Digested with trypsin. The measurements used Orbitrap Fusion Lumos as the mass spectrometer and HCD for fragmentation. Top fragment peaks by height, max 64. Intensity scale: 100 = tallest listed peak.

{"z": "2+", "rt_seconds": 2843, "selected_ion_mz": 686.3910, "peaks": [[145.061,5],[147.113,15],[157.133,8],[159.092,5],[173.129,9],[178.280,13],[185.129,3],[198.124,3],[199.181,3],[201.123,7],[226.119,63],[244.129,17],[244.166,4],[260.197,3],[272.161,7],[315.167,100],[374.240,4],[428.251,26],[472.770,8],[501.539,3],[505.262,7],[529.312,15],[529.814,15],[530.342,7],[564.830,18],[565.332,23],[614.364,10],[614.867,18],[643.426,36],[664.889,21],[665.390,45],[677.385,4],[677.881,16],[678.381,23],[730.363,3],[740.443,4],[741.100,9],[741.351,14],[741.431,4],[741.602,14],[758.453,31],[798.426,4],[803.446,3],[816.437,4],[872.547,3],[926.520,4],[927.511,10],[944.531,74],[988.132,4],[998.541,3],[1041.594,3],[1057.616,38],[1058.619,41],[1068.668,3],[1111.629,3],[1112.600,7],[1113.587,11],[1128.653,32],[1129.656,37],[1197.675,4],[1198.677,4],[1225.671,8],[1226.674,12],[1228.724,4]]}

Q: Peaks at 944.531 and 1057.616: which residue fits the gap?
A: The spacing of 113.085 matches leucine or isoleucine (L/I), whose residue mass is 113.084.

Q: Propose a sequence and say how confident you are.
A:
  [Carbamyl]-TVALWDLRNLK (prob. 90%)

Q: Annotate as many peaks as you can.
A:
147.11 y1
260.20 y2
374.24 y3
530.34 y4
643.43 y5
758.45 y6
944.53 y7
472.77 y7(2+)
1057.62 y8
529.31 y8(2+)
1128.65 y9
564.83 y9(2+)
614.36 y10(2+)
145.06 b1
244.13 b2
315.17 b3
428.25 b4
998.54 b8
1225.67 b10
740.44 y6-H2O
741.43 y6-NH3
926.52 y7-H2O
927.51 y7-NH3
1111.63 y9-NH3
226.12 b2-H2O
1197.68 a10
677.39 precursor-H2O(2+)
677.88 precursor-NH3(2+)
157.13 internal-AL-CO
185.13 internal-AL
159.09 imm(W)
529.81 y8(2+) 13C
565.33 y9(2+) 13C
678.38 precursor-NH3(2+) 13C
1058.62 y8 13C
1129.66 y9 13C
1198.68 a10 13C
1226.67 b10 13C

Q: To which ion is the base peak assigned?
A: m/z 315.167 is assigned as b3, that is, the first 3 residues (TVA), charge 1+.

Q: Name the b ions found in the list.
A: b1, b2, b3, b4, b8 and b10.

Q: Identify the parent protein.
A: Histone-binding protein RBBP4 (RBBP4, Q09028, Homo sapiens), residues 297 to 307; number of other genes with the same peptide: 2.

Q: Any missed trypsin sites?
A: 1, after R8.